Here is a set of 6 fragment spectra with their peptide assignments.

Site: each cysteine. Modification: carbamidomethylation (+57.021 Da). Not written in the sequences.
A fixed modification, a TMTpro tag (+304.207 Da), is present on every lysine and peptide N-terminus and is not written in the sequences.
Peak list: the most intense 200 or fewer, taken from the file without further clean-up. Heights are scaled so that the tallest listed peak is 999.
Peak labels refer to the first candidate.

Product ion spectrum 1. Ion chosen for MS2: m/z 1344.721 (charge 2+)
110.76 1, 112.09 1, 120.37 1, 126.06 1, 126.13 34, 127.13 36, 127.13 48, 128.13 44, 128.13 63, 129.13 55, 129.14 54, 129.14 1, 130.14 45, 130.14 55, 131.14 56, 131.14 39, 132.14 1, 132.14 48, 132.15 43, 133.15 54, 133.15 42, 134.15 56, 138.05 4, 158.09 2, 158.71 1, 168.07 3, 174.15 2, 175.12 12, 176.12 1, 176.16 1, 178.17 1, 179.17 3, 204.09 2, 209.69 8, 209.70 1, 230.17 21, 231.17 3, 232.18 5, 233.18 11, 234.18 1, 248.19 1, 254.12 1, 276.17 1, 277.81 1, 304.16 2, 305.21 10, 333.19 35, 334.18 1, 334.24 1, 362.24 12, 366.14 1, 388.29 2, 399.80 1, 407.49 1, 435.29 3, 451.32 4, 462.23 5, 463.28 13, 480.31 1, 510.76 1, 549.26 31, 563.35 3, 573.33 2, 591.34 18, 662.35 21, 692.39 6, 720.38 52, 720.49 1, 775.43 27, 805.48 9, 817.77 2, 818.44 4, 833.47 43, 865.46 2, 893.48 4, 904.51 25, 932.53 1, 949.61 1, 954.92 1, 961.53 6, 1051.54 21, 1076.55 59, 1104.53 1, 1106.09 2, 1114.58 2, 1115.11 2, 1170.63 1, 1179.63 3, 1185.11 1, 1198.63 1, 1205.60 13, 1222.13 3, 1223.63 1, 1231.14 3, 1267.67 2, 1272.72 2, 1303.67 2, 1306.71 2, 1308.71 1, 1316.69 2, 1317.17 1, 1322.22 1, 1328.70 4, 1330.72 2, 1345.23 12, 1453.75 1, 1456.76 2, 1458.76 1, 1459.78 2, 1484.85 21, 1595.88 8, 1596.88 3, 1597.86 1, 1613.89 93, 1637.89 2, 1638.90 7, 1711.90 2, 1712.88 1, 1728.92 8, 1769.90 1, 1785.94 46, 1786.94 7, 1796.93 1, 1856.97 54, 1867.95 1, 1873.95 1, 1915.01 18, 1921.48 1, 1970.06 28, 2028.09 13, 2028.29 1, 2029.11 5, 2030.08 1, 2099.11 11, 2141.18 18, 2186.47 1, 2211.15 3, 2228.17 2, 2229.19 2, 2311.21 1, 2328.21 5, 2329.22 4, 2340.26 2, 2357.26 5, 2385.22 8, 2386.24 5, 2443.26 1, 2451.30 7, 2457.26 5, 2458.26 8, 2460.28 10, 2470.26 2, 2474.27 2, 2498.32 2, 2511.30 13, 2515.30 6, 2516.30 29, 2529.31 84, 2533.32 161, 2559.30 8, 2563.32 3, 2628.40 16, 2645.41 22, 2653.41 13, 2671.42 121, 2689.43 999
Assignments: 175.12 y1; 276.17 y2; 333.19 y3; 462.23 y4; 549.26 y5; 662.35 y6; 775.43 y7; 1051.54 y9; 362.24 b1; 463.28 b2; 591.34 b3; 720.38 b4; 833.47 b5; 904.51 b6; 961.53 b7; 1076.55 b8; 1205.60 b9; 1637.89 b10; 158.09 y1-NH3; 573.33 b3-H2O; 1198.63 b17-NH3^2; 334.24 a1; 435.29 a2; 563.35 a3; 692.39 a4; 805.48 a5; 112.09 Imm-R-NH3; 305.21 cleaved tag; 126.13 tag reporter; 127.13 tag reporter; 127.13 tag reporter; 128.13 tag reporter; 128.13 tag reporter; 129.13 tag reporter; 129.14 tag reporter; 129.14 tag reporter; 130.14 tag reporter; 130.14 tag reporter; 131.14 tag reporter; 131.14 tag reporter; 132.14 tag reporter; 132.14 tag reporter; 132.15 tag reporter; 133.15 tag reporter; 133.15 tag reporter; 134.15 tag reporter; 176.12 y1 isotope
Likeliest peptide: GTQEIAGDEKFEIISEGTR
ID confidence: secure

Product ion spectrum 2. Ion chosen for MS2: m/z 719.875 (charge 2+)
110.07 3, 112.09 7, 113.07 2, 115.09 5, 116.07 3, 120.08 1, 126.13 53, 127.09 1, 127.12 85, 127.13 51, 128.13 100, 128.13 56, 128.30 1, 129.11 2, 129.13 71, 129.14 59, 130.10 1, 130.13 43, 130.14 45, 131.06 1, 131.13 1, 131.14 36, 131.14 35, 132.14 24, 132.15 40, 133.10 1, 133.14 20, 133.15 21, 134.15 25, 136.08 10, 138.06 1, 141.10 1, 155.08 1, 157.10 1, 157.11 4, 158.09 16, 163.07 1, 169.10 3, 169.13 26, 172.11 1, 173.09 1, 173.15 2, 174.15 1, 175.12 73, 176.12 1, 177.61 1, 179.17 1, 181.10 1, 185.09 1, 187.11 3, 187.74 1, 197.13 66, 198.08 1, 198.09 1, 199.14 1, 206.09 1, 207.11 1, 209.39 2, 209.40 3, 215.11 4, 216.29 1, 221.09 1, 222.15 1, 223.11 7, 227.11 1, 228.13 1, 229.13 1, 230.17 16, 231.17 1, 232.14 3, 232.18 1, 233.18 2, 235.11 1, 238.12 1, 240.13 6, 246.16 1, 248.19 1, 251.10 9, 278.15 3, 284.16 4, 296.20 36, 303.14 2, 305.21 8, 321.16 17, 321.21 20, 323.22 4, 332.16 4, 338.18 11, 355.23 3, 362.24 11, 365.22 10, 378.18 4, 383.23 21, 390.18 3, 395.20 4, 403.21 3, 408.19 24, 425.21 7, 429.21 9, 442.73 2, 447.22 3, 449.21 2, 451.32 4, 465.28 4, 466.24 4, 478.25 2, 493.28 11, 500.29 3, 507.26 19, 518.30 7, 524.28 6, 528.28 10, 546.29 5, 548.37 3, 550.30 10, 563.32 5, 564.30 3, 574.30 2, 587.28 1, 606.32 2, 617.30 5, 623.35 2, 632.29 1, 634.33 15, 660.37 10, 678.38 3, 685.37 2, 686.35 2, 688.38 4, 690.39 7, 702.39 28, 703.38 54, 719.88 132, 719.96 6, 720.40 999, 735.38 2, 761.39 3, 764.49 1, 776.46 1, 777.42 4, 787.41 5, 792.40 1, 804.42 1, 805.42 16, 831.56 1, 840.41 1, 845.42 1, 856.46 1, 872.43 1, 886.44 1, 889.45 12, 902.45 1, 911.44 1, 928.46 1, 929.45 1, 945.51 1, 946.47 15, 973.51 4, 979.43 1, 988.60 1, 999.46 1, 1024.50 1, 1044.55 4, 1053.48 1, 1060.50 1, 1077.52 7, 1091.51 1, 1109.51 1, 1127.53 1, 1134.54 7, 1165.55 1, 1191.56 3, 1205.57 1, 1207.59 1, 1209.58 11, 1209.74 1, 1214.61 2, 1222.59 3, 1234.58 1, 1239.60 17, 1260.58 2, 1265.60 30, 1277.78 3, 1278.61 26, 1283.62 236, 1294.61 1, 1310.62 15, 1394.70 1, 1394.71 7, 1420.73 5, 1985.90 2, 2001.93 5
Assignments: 175.12 y1; 232.14 y2; 395.20 y3; 466.24 y4; 634.33 y6; 735.38 y7; 792.40 y8; 889.45 y9; 946.47 y10; 1077.52 y11; 362.24 b1; 493.28 b2; 550.30 b3; 805.42 b6; 973.51 b8; 1044.55 b9; 157.11 y1-H2O; 158.09 y1-NH3; 215.11 y2-NH3; 378.18 y3-NH3; 449.21 y4-NH3; 617.30 y6-NH3; 872.43 y9-NH3; 928.46 y10-H2O; 929.45 y10-NH3; 787.41 b6-H2O; 465.28 a2; 777.42 a6; 945.51 a8; 719.88 p^2; 240.13 int PAA; 112.09 Imm-R-NH3; 129.11 Imm-R; 136.08 Imm-Y; 305.21 cleaved tag; 126.13 tag reporter; 127.12 tag reporter; 127.13 tag reporter; 128.13 tag reporter; 128.13 tag reporter; 129.13 tag reporter; 129.14 tag reporter; 130.13 tag reporter; 130.14 tag reporter; 131.13 tag reporter; 131.14 tag reporter; 131.14 tag reporter; 132.14 tag reporter; 132.15 tag reporter; 133.14 tag reporter; 133.15 tag reporter; 134.15 tag reporter; 176.12 y1 isotope
Likeliest peptide: GMGPGTPAAYGR
ID confidence: secure

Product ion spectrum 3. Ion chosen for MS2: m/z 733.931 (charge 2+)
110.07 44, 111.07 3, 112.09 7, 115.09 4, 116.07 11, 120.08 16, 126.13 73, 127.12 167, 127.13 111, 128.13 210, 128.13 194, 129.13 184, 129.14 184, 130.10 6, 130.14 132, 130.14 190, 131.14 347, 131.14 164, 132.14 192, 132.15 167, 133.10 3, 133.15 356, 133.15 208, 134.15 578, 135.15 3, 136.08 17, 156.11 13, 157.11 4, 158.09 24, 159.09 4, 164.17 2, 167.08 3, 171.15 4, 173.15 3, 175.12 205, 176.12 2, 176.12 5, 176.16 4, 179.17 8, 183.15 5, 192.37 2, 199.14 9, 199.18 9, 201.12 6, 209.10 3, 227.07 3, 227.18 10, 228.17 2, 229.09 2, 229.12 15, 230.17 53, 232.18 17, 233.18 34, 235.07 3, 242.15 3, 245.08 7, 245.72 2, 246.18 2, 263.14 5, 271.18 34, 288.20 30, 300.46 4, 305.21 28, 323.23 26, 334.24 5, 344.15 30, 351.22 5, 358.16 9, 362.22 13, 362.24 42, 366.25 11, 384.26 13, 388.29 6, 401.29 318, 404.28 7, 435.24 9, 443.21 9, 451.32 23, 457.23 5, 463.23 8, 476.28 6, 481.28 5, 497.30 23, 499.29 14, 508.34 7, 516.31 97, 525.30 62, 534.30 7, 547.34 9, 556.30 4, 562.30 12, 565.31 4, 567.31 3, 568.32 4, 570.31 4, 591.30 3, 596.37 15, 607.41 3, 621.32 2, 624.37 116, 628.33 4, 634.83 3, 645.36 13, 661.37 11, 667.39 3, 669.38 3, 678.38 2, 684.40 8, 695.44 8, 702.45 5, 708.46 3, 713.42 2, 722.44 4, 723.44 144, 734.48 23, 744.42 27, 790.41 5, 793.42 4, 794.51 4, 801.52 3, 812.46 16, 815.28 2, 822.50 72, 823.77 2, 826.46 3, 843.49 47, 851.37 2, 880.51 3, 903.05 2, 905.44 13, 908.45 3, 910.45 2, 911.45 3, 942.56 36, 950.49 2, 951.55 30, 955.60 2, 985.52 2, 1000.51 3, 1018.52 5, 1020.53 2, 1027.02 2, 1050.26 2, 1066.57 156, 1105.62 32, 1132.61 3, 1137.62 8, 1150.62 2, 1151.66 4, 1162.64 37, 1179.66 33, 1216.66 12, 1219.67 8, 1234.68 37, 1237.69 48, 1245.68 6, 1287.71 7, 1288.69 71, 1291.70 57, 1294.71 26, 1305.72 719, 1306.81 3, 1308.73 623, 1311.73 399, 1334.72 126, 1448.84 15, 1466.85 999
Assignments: 175.12 y1; 288.20 y2; 401.29 y3; 516.31 y4; 645.36 y5; 744.42 y6; 843.49 y7; 942.56 y8; 1105.62 y9; 362.24 b1; 525.30 b2; 624.37 b3; 723.44 b4; 822.50 b5; 951.55 b6; 1066.57 b7; 1179.66 b8; 157.11 y1-H2O; 158.09 y1-NH3; 271.18 y2-NH3; 384.26 y3-NH3; 499.29 y4-NH3; 628.33 y5-NH3; 826.46 y7-NH3; 334.24 a1; 497.30 a2; 596.37 a3; 695.44 a4; 794.51 a5; 1151.66 a8; 1466.85 p; 344.15 int VED; 358.16 int EDL; 443.21 int VVED; 457.23 int VEDL; 112.09 Imm-R-NH3; 136.08 Imm-Y; 305.21 cleaved tag; 126.13 tag reporter; 127.12 tag reporter; 127.13 tag reporter; 128.13 tag reporter; 128.13 tag reporter; 129.13 tag reporter; 129.14 tag reporter; 130.14 tag reporter; 130.14 tag reporter; 131.14 tag reporter; 131.14 tag reporter; 132.14 tag reporter; 132.15 tag reporter; 133.15 tag reporter; 133.15 tag reporter; 134.15 tag reporter; 135.15 tag reporter; 176.12 y1 isotope
Likeliest peptide: GYVVVEDLLR
ID confidence: secure

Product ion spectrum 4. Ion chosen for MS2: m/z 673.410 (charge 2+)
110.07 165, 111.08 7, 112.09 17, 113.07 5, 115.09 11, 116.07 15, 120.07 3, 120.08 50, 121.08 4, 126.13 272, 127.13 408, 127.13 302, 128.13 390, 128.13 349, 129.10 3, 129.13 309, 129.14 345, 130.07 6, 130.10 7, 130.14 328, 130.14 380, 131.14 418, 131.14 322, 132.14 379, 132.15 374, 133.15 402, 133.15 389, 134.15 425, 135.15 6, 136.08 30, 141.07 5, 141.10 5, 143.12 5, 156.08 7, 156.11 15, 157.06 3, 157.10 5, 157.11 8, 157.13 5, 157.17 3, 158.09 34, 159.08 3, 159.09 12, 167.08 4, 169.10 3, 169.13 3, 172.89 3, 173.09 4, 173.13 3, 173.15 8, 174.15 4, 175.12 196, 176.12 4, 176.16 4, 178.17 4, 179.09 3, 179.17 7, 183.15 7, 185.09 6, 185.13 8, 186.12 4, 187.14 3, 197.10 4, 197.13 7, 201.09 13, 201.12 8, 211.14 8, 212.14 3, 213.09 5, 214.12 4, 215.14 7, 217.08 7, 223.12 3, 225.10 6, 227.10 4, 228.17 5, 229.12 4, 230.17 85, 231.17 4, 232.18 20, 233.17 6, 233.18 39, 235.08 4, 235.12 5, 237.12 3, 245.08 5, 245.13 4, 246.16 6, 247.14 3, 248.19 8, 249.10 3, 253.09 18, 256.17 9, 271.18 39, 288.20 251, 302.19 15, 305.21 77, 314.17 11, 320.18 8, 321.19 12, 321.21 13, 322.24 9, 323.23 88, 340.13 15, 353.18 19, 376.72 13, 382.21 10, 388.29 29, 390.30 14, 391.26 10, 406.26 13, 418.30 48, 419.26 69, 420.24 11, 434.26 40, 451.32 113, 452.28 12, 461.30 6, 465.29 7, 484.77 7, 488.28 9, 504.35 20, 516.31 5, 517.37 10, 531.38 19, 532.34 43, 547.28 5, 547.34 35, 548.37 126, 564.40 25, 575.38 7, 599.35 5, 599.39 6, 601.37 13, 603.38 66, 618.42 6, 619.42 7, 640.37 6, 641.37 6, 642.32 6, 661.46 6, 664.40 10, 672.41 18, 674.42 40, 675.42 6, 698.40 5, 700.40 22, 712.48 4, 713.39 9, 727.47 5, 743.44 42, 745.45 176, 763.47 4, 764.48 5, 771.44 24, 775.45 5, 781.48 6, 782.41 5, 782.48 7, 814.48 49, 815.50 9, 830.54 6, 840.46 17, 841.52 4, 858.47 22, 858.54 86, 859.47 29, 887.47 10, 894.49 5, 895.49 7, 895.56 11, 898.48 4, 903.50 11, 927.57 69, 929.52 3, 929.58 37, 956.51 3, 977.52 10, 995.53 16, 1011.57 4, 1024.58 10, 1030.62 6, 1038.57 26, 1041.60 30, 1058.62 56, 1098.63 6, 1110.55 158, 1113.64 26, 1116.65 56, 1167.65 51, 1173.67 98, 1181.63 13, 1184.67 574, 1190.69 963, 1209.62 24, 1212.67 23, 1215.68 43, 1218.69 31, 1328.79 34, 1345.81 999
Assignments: 175.12 y1; 288.20 y2; 488.28 y4; 601.37 y5; 743.44 y7; 814.48 y8; 927.57 y9; 419.26 b1; 532.34 b2; 603.38 b3; 745.45 b5; 858.54 b6; 929.58 b7; 1058.62 b8; 157.11 y1-H2O; 158.09 y1-NH3; 271.18 y2-NH3; 841.52 b6-NH3; 391.26 a1; 504.35 a2; 575.38 a3; 830.54 a6; 1030.62 a8; 664.40 p-H2O^2; 1345.81 p; 214.12 int AAA; 256.17 int LAA; 314.17 int LAE; 112.09 Imm-R-NH3; 305.21 cleaved tag; 126.13 tag reporter; 127.13 tag reporter; 127.13 tag reporter; 128.13 tag reporter; 128.13 tag reporter; 129.13 tag reporter; 129.14 tag reporter; 130.14 tag reporter; 130.14 tag reporter; 131.14 tag reporter; 131.14 tag reporter; 132.14 tag reporter; 132.15 tag reporter; 133.15 tag reporter; 133.15 tag reporter; 134.15 tag reporter; 135.15 tag reporter; 176.12 y1 isotope
Likeliest peptide: NLAAALAELR
ID confidence: secure

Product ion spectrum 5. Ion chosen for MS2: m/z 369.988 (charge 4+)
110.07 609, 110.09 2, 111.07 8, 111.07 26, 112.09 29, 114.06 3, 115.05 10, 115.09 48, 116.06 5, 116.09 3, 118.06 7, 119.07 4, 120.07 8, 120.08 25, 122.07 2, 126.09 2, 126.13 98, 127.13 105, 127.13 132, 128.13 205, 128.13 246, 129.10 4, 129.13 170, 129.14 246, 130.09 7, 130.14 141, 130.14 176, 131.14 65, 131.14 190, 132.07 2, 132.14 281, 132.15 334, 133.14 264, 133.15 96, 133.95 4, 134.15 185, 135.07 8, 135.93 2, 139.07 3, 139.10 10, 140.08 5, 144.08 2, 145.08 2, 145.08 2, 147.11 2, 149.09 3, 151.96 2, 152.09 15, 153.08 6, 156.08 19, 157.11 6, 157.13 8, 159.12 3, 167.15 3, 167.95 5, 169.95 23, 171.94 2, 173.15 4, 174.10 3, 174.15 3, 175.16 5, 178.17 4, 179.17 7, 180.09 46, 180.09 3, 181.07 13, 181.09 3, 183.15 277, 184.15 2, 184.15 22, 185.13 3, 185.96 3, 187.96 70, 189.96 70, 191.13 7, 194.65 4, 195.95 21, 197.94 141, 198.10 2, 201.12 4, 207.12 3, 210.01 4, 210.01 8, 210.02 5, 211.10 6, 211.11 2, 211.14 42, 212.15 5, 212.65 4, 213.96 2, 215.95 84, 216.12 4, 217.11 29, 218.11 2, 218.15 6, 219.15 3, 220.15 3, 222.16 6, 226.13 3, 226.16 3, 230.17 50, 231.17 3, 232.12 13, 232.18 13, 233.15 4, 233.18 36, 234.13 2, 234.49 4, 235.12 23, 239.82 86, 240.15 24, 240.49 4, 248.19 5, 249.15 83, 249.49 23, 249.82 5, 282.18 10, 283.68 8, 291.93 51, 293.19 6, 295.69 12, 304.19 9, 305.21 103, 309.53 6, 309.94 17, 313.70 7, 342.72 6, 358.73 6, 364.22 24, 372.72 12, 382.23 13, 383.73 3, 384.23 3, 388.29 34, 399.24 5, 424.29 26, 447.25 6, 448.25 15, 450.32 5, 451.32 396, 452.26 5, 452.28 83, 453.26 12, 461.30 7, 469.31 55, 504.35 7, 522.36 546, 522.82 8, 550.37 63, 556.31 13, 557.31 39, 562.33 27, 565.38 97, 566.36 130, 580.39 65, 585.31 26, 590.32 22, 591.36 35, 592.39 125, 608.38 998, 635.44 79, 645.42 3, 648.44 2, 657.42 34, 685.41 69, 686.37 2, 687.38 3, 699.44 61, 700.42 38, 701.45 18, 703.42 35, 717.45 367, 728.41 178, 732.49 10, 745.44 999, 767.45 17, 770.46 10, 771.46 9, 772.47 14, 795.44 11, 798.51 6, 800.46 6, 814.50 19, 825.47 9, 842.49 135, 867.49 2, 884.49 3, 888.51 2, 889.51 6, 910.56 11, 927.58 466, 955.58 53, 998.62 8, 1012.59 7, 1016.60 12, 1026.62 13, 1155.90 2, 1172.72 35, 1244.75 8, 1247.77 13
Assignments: 451.32 y1; 226.16 y1^2; 522.36 y2; 635.44 y3; 732.49 y4; 452.28 b1; 608.38 b2; 745.44 b3; 249.15 b3^3; 842.49 b4; 955.58 b5; 1026.62 b6; 504.35 y2-H2O; 591.36 b2-NH3; 295.69 b2-H2O^2; 728.41 b3-NH3; 364.22 b3-H2O^2; 825.47 b4-NH3; 424.29 a1; 580.39 a2; 717.45 a3; 814.50 a4; 927.58 a5; 998.62 a6; 157.13 int LA-CO; 183.15 int PL-CO; 185.13 int LA; 207.12 int HP-CO; 211.14 int PL; 235.12 int HP; 282.18 int PLA; 110.07 Imm-H; 112.09 Imm-R-NH3; 120.08 Imm-F; 305.21 cleaved tag; 126.13 tag reporter; 127.13 tag reporter; 127.13 tag reporter; 128.13 tag reporter; 128.13 tag reporter; 129.13 tag reporter; 129.14 tag reporter; 130.14 tag reporter; 130.14 tag reporter; 131.14 tag reporter; 131.14 tag reporter; 132.14 tag reporter; 132.15 tag reporter; 133.14 tag reporter; 133.15 tag reporter; 134.15 tag reporter; 111.07 Imm-H isotope; 184.15 int PL-CO isotope; 212.15 int PL isotope; 249.49 b3^3 isotope; 249.82 b3^3 2nd isotope
Likeliest peptide: FRHPLAK
ID confidence: secure

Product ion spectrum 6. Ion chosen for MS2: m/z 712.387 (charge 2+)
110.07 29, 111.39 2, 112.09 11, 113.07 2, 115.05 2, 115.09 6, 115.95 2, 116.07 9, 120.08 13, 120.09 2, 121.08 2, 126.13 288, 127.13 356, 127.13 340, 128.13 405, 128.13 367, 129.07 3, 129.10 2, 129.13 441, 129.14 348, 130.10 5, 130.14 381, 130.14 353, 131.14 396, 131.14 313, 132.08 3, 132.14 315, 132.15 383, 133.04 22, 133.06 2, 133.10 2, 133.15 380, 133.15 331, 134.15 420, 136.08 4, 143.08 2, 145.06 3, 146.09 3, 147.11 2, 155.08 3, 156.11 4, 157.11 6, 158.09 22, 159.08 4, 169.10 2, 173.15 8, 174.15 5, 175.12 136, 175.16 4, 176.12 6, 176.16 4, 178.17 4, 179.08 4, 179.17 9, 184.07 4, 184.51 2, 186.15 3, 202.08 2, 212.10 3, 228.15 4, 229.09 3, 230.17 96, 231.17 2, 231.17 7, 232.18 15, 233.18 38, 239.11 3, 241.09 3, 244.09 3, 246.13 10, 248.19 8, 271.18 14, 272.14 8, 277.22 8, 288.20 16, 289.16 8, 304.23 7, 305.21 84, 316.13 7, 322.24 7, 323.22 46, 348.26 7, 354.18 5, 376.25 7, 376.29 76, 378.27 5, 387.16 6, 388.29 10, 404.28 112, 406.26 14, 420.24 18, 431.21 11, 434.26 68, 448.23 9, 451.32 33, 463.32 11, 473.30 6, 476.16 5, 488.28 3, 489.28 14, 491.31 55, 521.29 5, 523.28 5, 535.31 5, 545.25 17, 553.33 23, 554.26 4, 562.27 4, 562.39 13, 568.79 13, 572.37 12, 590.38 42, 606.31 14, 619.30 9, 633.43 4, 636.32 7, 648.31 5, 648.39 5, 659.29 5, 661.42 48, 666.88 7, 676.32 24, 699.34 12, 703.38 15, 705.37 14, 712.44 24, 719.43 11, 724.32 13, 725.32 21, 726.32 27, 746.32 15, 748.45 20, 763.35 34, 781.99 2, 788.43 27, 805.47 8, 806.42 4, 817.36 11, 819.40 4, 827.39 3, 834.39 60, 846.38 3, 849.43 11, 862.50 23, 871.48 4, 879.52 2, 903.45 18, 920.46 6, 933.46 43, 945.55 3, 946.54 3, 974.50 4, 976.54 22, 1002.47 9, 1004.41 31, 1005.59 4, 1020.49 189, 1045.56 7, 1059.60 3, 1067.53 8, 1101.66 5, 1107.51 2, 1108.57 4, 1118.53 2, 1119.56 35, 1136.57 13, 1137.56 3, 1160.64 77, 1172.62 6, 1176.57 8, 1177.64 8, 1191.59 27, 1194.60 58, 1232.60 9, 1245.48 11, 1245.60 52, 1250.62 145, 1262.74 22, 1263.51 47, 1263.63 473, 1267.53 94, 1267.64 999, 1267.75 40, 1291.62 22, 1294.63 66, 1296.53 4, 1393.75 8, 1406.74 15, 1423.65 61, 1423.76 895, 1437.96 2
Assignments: 175.12 y1; 288.20 y2; 448.23 y3; 562.27 y4; 619.30 y5; 676.32 y6; 763.35 y7; 834.39 y8; 933.46 y9; 1020.49 y10; 404.28 b1; 491.31 b2; 590.38 b3; 661.42 b4; 748.45 b5; 805.47 b6; 862.50 b7; 976.54 b8; 1136.57 b9; 157.11 y1-H2O; 158.09 y1-NH3; 271.18 y2-NH3; 431.21 y3-NH3; 545.25 y4-NH3; 659.29 y6-NH3; 746.32 y7-NH3; 817.36 y8-NH3; 1002.47 y10-H2O; 473.30 b2-H2O; 572.37 b3-H2O; 376.29 a1; 463.32 a2; 562.39 a3; 633.43 a4; 1108.57 a9; 703.38 p-H2O^2; 1423.76 p; 184.07 int SGG-H2O; 202.08 int SGG; 229.09 int GGN; 316.13 int SGGN; 112.09 Imm-R-NH3; 133.04 Imm-C(cam); 305.21 cleaved tag; 126.13 tag reporter; 127.13 tag reporter; 127.13 tag reporter; 128.13 tag reporter; 128.13 tag reporter; 129.13 tag reporter; 129.14 tag reporter; 130.14 tag reporter; 130.14 tag reporter; 131.14 tag reporter; 131.14 tag reporter; 132.14 tag reporter; 132.15 tag reporter; 133.15 tag reporter; 133.15 tag reporter; 134.15 tag reporter; 176.12 y1 isotope; 1137.56 b9 isotope
Likeliest peptide: VSVASGGNCIR
ID confidence: secure

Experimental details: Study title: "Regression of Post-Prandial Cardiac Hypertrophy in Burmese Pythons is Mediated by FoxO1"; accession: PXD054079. Sample organism: Python bivittatus. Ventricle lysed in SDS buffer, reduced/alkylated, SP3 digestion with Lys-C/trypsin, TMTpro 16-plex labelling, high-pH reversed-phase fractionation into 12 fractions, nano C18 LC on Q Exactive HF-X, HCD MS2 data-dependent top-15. The digestion used trypsin. Instrument of acquisition: Q Exactive HF-X. Fragments with a clear isotope pattern were recalculated as singly charged ions.